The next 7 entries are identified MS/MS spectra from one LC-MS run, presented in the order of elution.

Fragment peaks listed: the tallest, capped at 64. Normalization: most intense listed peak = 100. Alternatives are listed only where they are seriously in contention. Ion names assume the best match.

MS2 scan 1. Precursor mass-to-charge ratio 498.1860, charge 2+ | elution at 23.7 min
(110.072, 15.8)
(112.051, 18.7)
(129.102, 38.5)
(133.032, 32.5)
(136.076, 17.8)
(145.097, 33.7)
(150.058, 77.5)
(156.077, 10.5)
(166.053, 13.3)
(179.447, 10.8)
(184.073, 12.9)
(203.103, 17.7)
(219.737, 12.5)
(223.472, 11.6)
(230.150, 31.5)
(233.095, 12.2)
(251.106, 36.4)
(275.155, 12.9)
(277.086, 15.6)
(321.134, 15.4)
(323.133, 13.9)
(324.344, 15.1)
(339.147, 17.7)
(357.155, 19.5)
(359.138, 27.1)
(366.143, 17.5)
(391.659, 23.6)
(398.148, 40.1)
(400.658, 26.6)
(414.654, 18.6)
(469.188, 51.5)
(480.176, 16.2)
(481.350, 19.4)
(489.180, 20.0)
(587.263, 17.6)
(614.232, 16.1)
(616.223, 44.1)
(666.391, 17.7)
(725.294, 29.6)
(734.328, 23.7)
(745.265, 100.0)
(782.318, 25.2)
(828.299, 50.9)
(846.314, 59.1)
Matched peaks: 150.058 y1 +M | 251.106 y2 +T | 398.148 b3 +MEH | 469.188 b4 +A | 616.223 b5 +M[Oxidation] | 745.265 b6 +E | 846.314 b7 +T | 359.138 y6-H2O++ | 782.318 b7-CH4SO | 828.299 b7-H2O | 414.654 b7-H2O++ | 233.095 a2 | 489.180 prec-H2O++ | 277.086 internal M[Oxidation]E | 110.072 imm. H
Leading candidate: MEHAM[Oxidation]ETM (95%)

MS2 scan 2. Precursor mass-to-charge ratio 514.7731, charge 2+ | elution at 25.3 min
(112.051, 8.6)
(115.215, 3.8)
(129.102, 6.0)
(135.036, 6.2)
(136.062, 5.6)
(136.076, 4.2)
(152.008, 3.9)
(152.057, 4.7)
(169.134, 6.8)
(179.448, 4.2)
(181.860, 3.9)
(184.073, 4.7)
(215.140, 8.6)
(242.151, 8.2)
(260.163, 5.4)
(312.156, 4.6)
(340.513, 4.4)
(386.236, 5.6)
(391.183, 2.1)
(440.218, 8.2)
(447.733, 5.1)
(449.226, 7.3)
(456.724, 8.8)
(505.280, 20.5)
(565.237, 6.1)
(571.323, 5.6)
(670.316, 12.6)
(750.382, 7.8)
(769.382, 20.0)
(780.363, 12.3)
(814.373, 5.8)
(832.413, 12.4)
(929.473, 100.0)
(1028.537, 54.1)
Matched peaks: 260.163 y2 +QL | 832.413 y7 | 929.473 y8 +P | 312.156 b3 +VPD | 440.218 b4 +Q | 769.382 b7 +NSK | 449.226 b8++ +Q | 242.151 y2-H2O | 571.323 y5-H2O | 456.724 y8-NH3++ | 169.134 a2 | 1028.537 prec | 670.316 internal PDQNSK
Leading candidate: VPDQNSKQL (99%)

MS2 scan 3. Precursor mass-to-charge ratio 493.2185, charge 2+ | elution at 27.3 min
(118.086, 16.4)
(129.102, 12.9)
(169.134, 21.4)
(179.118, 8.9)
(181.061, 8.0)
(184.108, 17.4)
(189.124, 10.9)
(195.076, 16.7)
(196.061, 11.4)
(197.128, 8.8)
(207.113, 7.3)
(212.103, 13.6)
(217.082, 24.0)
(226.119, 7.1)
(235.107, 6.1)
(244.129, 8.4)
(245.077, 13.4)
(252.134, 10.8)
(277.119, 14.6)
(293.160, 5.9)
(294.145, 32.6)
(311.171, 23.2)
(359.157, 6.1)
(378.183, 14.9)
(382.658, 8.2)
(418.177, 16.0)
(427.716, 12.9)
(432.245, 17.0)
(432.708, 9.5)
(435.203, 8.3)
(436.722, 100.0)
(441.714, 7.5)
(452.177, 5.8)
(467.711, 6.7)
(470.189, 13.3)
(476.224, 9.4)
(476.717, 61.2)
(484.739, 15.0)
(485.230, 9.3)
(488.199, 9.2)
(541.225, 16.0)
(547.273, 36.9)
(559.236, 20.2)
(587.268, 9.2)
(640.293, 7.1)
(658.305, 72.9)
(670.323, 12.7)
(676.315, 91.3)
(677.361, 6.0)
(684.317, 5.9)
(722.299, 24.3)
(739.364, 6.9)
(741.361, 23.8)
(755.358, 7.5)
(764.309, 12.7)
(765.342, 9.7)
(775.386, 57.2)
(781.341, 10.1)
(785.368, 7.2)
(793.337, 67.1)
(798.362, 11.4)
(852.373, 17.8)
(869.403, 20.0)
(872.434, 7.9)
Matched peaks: 118.086 y1 +V | 670.323 y5 | 741.361 y6 +A | 245.077 b2 +DE | 677.361 y6-CH4SO | 217.082 a2
Leading candidate: DEAYM[Oxidation]NKV (90%)
Further peaks fit a co-eluting peptide: NPVEDKDAV (2+, m/z 493.74): 189.124 y2 | 212.103 b2 | 311.171 b3 | 432.245 y4 | 547.273 y5 | 676.315 y6 | 775.386 y7 | 798.362 b7 | 869.403 b8 | 872.434 y8

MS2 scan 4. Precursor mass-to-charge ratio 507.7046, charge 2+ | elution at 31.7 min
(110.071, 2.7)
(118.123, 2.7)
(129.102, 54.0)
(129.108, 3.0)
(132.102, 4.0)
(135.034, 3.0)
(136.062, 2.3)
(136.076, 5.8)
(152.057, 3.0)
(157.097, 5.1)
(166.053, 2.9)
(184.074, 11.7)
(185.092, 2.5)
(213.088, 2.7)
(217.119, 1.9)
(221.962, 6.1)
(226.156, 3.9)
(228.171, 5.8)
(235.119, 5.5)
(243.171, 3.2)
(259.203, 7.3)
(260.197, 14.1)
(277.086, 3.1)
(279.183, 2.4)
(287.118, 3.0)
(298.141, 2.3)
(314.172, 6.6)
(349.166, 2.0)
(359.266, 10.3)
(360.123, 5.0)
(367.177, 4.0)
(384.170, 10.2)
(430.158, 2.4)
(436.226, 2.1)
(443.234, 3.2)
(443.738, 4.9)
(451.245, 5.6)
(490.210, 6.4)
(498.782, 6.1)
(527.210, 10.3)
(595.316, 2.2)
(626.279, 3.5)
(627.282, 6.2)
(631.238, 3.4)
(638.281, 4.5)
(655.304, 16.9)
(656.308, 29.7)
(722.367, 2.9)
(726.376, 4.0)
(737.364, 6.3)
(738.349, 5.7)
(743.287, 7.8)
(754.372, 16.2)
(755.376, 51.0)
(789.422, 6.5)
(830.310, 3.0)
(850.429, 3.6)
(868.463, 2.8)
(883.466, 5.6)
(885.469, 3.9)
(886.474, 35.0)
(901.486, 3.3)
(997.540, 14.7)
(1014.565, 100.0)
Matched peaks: 287.118 y2 +HM | 384.170 y3 +P | 743.287 y6 +PM[Oxidation]D | 830.310 y7 +S | 185.092 b2 +SP | 631.238 b6 | 157.097 a2 | 110.071 imm. H
Leading candidate: SPSPM[Oxidation]DPHM (90%)
Further peaks fit a co-eluting peptide: KPAENDVKL (2+, m/z 507.29): 132.102 y1 | 226.156 b2 | 260.197 y2 | 359.266 y3 | 655.304 b6 | 754.372 b7 | 885.469 y8

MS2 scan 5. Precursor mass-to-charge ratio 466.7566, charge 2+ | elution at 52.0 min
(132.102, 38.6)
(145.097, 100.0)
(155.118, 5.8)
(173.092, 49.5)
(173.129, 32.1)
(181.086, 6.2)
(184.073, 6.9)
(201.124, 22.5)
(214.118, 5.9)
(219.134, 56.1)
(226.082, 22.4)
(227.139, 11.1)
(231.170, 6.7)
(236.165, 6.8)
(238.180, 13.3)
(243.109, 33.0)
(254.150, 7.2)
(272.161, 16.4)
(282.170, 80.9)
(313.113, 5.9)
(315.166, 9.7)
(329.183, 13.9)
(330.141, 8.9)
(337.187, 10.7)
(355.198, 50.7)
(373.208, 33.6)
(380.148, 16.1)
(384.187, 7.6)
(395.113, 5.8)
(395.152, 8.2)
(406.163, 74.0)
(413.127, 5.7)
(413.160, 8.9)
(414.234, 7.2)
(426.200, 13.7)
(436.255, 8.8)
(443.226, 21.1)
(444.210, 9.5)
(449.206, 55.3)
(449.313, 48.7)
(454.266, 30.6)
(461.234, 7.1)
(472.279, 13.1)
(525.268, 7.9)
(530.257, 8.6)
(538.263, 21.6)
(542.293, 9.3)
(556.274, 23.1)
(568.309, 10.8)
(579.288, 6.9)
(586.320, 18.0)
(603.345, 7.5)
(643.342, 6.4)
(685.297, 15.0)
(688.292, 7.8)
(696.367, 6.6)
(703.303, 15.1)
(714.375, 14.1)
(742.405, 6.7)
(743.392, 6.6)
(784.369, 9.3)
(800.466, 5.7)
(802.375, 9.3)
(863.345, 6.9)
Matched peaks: 132.102 y1 +L | 219.134 y2 +S | 461.234 y4 +NQ | 173.092 b2 +TA | 272.161 b3 +V | 373.208 b4 +T | 472.279 b5 +V | 586.320 b6 +N | 714.375 b7 +Q | 201.124 y2-H2O | 329.183 y3-H2O | 443.226 y4-H2O | 444.210 y4-NH3 | 542.293 y5-H2O | 643.342 y6-H2O | 742.405 y7-H2O | 743.392 y7-NH3 | 254.150 b3-H2O | 355.198 b4-H2O | 454.266 b5-H2O | 568.309 b6-H2O | 696.367 b7-H2O | 145.097 a2 | 214.118 internal VN | 243.109 internal NQ | 315.166 internal TVN | 330.141 internal NQS | 414.234 internal VTVN
Leading candidate: TAVTVNQSL (99%)

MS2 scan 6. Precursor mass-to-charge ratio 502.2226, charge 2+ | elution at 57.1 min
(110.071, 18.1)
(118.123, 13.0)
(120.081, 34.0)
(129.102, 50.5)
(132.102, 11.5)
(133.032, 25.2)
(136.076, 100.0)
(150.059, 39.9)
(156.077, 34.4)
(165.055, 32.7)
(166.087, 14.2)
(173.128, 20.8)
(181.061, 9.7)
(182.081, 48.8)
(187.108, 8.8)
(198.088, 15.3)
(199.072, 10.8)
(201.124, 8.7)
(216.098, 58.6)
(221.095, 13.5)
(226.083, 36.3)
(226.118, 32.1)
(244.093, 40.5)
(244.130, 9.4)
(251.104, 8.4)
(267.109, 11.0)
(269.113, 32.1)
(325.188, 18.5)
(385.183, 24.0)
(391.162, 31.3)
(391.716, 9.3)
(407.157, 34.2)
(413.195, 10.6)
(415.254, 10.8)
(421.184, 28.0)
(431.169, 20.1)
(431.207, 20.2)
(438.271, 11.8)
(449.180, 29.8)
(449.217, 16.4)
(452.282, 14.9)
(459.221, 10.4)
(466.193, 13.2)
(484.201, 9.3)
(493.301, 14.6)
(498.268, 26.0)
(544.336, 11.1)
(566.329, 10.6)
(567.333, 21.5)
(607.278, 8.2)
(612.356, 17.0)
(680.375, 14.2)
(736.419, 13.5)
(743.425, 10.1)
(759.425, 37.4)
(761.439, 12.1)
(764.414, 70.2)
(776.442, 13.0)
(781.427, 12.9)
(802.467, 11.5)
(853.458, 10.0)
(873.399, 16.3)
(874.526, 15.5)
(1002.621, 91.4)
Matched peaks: 182.081 y1 +Y | 269.113 y2 +S | 484.201 y4 +SQ | 244.093 b2 +NE | 407.157 b3 +Y | 607.278 b5 +LS | 251.104 y2-H2O | 466.193 y4-H2O | 226.083 b2-H2O | 216.098 a2 | 136.076 imm. Y
Leading candidate: NEYLSQSY (99%)

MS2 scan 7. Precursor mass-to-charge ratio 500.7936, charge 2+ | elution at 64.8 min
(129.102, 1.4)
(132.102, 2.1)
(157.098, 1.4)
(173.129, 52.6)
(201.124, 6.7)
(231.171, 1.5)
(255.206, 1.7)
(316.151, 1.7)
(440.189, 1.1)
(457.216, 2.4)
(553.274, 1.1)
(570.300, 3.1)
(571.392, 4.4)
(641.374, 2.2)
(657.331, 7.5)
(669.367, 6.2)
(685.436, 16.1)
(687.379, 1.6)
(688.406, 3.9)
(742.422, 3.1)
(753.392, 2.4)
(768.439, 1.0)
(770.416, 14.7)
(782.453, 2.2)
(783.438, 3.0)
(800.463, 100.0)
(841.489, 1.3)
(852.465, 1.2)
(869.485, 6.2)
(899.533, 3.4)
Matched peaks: 132.102 y1 +L | 231.171 y2 +V | 571.392 y5 +ARI | 685.436 y6 +N | 800.463 y7 +D | 899.533 y8 +V | 201.124 b2 +TV | 316.151 b3 +D | 657.331 b6 +NAR | 770.416 b7 +I | 869.485 b8 +V | 782.453 y7-H2O | 783.438 y7-NH3 | 753.392 b7-NH3 | 852.465 b8-NH3 | 173.129 a2 | 742.422 a7 | 841.489 a8 | 457.216 internal DNAR
Leading candidate: TVDNARIVL (99%)

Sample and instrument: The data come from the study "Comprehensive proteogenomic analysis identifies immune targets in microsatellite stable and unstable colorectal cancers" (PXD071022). The sample material stems from Homo sapiens. Sample conditions: material: primary tumor tissue (rectum); clinical group: rectum adenocarcinoma; extract: HLA class I peptides (W6/32 immunoprecipitation). No protease step here; the peptides were measured undigested. Data acquired on Orbitrap Ascend.